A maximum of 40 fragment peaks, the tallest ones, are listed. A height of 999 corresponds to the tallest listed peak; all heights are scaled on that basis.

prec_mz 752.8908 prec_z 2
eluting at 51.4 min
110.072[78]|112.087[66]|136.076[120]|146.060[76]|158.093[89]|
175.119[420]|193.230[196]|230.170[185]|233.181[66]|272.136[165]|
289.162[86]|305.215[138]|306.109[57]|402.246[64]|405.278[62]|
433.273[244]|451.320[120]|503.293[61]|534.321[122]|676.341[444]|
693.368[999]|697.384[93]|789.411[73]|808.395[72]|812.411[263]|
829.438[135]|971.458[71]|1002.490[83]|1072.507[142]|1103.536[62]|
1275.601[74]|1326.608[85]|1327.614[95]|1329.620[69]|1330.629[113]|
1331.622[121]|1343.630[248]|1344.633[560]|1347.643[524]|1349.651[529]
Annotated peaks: 112.087 -> immonium R-NH3; 136.076 -> immonium Y; 158.093 -> y(1)-NH3; 175.119 -> y(1); 272.136 -> y(2)-NH3; 289.162 -> y(2); 305.215 -> tag ion; 306.109 -> DW(+3.99) internal; 402.246 -> y(3); 405.278 -> a(1); 433.273 -> b(1); 503.293 -> y(4); 534.321 -> b(2); 676.341 -> y(5)-NH3; 693.368 -> y(5); 697.384 -> b(3); 808.395 -> y(6); 812.411 -> b(4); 971.458 -> y(7); 1002.490 -> b(5); 1072.507 -> y(8); 1103.536 -> b(6)
Best candidate: (+304.21)-QTYDW(+3.99)TLNR [0.90]
Modifications: a TMTpro tag on the N-terminus and oxidation to kynurenine on W5 | Calculated mass: 1503.7642 Da | Matched intensity: 54% | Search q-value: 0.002 | Measured neutral mass: 1503.767 Da | Order not fixed by the main ion series: none

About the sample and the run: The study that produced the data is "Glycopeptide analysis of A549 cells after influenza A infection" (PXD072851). Digestion enzyme: trypsin. Spectra were acquired by HCD fragmentation.